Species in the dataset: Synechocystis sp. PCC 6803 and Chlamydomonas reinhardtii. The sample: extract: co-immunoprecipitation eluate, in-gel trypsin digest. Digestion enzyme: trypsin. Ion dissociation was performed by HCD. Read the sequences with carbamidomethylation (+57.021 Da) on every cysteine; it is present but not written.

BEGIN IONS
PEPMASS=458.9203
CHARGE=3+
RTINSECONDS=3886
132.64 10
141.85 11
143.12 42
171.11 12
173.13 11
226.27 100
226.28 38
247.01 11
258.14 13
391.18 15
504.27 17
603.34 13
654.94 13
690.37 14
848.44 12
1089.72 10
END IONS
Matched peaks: 391.18 y_3 +DEK, 504.27 y_4 +I, 603.34 y_5 +V, 690.37 y_6 +S, 848.44 y_8 +AS, 171.11 b_2 +AV, 258.14 y_2-H2O, 143.12 a_2
Call: AVATLAASSVIDEK
P(correct): 0.90
Other possibilities: none in contention
Calculated monoisotopic mass: 1373.7402 Da
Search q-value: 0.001